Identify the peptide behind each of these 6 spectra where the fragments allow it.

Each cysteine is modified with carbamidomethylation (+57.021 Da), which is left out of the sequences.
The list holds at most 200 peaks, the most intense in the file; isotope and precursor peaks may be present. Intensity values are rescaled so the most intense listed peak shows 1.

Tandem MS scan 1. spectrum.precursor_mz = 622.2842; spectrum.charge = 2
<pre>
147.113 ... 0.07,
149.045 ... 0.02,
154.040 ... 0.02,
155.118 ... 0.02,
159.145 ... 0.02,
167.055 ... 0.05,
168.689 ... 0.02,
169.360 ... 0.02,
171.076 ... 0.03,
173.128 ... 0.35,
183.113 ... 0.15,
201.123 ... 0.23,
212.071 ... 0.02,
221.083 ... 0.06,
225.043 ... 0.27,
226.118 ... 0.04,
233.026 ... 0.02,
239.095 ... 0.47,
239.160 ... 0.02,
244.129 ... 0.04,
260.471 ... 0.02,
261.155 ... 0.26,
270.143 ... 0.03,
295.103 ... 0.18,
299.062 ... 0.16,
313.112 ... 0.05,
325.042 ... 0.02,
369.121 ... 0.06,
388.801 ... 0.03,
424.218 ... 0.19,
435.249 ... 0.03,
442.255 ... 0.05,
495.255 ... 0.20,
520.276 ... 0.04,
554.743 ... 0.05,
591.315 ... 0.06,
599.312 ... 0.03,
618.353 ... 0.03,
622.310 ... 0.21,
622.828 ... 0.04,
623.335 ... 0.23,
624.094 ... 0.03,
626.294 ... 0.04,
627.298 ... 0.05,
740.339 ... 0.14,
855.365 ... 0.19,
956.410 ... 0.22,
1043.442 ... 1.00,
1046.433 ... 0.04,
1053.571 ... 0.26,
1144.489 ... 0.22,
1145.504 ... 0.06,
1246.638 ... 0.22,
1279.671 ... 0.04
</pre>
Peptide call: VTSTN[Deamidated]NMAYNK (0.98)
Ion assignments:
147.113,y1+
261.155,y2+
424.218,y3+
495.255,y4+
626.294,y5+
740.339,y6+
855.365,y7+
956.410,y8+
1043.442,y9+
1144.489,y10+
201.123,b2+
244.129,y2-NH3+
183.113,b2-H2O+
270.143,b3-H2O+
173.128,a2+

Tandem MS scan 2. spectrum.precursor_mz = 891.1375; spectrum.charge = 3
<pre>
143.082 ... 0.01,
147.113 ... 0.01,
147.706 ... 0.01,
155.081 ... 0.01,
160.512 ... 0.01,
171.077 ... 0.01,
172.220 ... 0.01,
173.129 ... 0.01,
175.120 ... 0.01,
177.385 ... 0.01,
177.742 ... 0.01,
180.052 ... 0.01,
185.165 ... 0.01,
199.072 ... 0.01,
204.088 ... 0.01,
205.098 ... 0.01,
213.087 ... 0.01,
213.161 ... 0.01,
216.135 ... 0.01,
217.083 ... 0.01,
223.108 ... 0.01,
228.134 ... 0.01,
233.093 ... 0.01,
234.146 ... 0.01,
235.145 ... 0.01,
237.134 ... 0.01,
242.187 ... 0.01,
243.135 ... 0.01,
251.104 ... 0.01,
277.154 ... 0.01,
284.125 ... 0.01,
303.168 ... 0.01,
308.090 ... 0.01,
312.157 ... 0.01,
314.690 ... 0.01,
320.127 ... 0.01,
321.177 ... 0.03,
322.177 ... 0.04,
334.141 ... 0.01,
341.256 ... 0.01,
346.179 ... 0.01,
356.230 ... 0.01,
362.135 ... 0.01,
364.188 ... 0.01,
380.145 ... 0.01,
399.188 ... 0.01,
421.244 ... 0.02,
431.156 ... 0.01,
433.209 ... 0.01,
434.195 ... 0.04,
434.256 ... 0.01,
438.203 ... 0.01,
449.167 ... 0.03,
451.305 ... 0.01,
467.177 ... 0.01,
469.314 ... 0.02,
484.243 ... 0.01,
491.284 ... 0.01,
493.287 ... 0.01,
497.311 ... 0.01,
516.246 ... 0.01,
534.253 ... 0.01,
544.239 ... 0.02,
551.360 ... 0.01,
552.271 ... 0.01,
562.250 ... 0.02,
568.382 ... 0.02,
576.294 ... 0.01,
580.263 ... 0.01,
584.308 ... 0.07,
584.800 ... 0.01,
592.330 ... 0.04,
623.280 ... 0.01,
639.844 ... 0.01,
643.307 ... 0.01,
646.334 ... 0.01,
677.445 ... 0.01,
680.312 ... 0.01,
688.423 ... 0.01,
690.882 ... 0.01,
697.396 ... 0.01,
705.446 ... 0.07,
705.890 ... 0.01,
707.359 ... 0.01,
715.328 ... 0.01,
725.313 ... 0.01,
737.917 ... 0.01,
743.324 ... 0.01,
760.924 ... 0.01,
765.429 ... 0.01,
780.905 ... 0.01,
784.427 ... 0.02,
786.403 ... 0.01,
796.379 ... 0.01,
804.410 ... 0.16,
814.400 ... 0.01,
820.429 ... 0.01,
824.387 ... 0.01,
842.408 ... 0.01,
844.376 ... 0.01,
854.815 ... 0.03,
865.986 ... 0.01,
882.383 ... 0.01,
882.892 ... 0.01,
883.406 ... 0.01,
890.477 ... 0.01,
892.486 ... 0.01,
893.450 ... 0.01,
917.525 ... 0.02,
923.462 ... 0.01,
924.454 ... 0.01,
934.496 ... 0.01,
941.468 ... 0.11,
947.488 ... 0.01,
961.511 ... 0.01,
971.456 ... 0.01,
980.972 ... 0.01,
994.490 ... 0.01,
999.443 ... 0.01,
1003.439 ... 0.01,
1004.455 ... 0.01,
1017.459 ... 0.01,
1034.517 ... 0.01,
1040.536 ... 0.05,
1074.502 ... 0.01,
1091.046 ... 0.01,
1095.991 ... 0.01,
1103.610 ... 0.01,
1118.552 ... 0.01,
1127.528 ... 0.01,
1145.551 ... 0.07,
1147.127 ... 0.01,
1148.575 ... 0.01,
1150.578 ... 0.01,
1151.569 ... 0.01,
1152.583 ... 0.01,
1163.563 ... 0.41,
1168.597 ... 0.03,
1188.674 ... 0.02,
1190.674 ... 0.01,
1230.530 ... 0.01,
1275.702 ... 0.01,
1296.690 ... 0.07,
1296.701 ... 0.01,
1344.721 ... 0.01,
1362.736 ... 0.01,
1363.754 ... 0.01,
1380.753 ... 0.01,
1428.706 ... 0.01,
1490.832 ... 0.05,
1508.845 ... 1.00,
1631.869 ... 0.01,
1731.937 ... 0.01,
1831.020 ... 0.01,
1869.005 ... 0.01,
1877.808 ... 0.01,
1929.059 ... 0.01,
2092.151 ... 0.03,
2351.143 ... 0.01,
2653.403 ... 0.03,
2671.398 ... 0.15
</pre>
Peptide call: no confident match

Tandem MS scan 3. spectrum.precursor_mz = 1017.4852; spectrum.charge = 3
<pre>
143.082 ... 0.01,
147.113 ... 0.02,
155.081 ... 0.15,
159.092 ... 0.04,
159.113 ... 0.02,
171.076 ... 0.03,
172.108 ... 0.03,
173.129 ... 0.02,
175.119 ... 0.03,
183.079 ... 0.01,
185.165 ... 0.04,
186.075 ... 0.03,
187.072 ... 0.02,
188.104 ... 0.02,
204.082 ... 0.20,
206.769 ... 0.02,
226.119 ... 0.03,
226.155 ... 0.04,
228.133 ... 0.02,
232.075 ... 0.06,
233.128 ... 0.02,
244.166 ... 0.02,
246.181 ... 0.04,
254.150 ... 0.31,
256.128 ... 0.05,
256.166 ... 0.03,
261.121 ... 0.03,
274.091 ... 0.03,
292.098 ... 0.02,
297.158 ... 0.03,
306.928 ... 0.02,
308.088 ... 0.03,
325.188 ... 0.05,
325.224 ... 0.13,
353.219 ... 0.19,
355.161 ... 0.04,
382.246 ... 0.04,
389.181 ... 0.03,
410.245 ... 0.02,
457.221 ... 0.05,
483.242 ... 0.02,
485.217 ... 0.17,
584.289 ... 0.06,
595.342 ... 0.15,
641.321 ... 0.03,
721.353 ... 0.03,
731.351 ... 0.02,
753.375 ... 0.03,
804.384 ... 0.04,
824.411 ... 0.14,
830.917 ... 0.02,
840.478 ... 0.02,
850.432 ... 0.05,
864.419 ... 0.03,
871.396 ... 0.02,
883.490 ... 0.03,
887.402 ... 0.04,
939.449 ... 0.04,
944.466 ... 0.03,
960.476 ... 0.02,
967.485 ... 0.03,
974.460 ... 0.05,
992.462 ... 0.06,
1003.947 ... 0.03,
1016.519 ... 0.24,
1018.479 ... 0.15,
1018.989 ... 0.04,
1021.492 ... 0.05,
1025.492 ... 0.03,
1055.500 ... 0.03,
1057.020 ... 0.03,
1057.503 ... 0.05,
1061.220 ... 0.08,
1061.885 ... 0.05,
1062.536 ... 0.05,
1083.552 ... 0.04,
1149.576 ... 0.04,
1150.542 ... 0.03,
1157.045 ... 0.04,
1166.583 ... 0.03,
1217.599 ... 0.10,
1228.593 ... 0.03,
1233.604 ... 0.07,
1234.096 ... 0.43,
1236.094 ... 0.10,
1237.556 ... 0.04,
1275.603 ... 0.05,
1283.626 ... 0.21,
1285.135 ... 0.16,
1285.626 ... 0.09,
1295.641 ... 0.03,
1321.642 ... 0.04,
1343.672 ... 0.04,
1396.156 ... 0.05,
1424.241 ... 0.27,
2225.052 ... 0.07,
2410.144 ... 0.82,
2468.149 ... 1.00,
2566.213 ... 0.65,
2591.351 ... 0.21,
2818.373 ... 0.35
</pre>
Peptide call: CAPGVVGPAEADIDFDIIRN[Deamidated]DNDTFTVK (0.80)
Ion assignments:
147.113,y1+
246.181,y2+
595.342,y5+
824.411,y7+
939.449,y8+
1021.492,y17++
1057.020,y18++
1157.045,y20++
2410.144,y21+
1234.096,y22++
2566.213,y23+
1283.626,y23++
232.075,b2+
485.217,b5+
584.289,b6+
2225.052,y19-NH3+
204.082,a2+
457.221,a5+
226.119,internal APG
254.150,internal PGV
256.166,internal GVV
325.188,internal APGV
353.219,internal PGVV
355.161,internal GPAE

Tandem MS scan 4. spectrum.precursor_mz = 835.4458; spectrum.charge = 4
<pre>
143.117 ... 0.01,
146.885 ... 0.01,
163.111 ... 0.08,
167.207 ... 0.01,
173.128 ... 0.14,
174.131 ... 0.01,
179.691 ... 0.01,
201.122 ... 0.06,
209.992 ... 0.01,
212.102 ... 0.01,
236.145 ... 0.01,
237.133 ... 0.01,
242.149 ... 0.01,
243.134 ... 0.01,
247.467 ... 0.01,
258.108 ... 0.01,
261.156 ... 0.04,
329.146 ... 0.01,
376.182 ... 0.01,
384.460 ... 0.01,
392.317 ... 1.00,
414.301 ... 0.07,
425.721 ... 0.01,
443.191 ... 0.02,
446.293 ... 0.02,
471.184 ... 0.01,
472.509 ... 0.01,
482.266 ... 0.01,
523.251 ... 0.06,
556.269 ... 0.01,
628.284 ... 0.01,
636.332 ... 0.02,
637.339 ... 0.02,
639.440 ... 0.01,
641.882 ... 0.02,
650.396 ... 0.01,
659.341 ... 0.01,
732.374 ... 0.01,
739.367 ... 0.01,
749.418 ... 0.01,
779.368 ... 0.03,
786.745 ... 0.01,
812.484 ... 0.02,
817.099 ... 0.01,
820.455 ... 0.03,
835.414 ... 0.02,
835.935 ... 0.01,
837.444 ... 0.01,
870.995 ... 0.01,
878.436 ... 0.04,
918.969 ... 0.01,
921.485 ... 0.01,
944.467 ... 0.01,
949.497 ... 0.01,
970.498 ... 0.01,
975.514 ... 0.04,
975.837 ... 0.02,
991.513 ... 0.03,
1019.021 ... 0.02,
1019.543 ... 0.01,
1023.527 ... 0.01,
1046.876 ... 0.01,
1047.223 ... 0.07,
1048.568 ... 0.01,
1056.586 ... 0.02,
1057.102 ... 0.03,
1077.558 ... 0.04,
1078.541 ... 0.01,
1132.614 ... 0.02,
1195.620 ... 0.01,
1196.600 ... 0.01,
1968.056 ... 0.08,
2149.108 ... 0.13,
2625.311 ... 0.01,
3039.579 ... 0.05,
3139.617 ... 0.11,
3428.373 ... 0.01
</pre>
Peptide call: SIVDYK[Methyl]PNLDLLEQQHQLIQEALIFDNK (0.20); else SIVDYKPNLDLLE[Methyl]QQHQLIQEALIFDNK (0.05); else SIVD[Methyl]YKPNLDLLEQQHQLIQEALIFDNK (0.05); else SIVDYKPNLD[Methyl]LLEQQHQLIQEALIFDNK (0.05)
Ion assignments under the best match:
261.156,y2+
376.182,y3+
523.251,y4+
636.332,y5+
749.418,y6+
820.455,y7+
949.497,y8+
1077.558,y9+
975.514,y24+++
3039.579,y25+
1046.876,y26+++
201.122,b2+
2149.108,b18+
1195.620,b20++
173.128,a2+
329.146,internal QEA
174.131,a2+ 13C

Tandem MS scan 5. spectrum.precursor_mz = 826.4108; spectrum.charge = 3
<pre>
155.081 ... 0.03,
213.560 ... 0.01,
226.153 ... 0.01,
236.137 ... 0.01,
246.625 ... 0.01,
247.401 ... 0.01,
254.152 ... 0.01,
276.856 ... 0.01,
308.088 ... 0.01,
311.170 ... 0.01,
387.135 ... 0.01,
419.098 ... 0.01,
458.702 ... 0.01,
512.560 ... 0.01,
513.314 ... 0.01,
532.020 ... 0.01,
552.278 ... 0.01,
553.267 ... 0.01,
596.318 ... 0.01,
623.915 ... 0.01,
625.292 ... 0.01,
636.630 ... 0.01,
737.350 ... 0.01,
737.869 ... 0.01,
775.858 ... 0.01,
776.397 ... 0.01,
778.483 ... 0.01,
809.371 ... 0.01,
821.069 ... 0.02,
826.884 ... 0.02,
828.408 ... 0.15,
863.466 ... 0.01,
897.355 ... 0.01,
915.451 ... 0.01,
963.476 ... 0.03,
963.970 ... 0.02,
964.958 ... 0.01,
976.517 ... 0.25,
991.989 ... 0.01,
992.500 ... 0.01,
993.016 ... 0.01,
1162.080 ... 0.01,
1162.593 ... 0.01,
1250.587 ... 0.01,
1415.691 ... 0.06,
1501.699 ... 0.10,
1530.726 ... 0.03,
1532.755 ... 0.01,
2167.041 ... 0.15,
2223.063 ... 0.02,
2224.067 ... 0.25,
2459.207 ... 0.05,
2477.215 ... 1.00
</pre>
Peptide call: GPVGPSGPP[Oxidation]GKDGTSGHP[Oxidation]GPIGPP[Oxidation]GPR (0.30)
Ion assignments:
596.318,y6+
863.466,y9+
976.517,y10+
1415.691,y15+
1530.726,y16+
963.476,y20++
991.989,y21++
2167.041,y23+
2224.067,y24+
1162.080,y25++
155.081,b2+
254.152,b3+
311.170,b4+
552.278,b7+
1501.699,b17+
236.137,b3-H2O+
226.153,a3+
2477.215,prec+
963.970,y20++ 13C

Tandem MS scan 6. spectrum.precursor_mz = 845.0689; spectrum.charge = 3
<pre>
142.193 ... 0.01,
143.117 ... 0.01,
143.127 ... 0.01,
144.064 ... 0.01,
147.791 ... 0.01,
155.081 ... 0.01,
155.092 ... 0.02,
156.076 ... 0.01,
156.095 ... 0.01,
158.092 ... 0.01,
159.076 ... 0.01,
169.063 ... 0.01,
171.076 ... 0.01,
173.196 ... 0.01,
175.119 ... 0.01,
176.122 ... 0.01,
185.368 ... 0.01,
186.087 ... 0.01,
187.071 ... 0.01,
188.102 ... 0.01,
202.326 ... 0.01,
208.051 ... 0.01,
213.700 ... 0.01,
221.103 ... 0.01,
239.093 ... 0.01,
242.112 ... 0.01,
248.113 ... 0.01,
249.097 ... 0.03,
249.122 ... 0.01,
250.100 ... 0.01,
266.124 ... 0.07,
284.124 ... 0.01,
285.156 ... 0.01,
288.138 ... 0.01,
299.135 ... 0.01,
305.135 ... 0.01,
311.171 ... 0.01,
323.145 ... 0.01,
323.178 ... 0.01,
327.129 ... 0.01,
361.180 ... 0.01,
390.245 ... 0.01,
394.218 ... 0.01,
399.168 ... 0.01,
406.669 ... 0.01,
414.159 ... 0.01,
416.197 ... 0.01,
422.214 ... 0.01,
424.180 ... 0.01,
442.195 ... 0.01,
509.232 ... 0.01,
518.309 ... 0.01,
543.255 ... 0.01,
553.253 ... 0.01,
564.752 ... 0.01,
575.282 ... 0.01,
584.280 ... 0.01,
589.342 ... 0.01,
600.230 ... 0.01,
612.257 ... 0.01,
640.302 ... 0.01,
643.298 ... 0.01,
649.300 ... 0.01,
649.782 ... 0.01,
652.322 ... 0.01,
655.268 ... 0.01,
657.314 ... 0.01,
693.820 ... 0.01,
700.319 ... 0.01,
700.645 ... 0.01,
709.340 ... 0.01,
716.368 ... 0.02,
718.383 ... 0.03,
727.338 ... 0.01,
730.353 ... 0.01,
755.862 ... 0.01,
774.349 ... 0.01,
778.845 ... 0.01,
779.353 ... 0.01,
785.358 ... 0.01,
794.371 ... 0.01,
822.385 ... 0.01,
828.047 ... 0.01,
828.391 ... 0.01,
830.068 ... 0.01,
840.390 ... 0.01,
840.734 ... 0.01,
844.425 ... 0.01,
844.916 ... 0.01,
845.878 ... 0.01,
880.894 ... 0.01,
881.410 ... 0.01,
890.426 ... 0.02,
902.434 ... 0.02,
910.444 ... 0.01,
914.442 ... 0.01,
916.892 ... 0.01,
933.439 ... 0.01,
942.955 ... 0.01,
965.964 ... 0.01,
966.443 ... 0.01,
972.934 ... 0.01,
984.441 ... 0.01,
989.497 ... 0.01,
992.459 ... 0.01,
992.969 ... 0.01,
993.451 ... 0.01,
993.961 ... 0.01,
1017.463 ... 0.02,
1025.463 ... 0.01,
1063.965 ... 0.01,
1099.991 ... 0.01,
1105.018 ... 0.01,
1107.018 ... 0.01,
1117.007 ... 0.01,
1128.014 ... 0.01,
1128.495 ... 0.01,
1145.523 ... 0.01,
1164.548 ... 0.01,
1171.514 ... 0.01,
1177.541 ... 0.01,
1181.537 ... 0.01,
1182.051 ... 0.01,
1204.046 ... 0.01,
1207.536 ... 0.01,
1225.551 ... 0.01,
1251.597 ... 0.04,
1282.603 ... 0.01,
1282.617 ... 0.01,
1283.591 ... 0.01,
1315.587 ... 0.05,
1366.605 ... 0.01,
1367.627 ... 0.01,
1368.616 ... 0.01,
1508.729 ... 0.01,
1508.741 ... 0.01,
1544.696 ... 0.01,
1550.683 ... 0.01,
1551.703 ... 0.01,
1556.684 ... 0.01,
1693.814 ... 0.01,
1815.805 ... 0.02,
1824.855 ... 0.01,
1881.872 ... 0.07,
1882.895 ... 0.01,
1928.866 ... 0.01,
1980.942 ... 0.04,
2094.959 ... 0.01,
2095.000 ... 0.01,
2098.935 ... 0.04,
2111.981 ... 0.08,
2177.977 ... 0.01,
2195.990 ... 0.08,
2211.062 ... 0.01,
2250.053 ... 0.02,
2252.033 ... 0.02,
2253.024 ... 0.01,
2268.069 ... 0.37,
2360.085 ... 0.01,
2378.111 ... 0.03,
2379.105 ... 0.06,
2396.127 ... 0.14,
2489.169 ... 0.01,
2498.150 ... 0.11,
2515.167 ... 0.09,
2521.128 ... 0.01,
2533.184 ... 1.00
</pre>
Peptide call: no peptide assigned

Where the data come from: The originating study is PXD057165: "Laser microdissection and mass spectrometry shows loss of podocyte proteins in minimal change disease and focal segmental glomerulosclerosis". The sample material stems from Homo sapiens. Protease for the digest: trypsin. Acquisition was done on Q Exactive.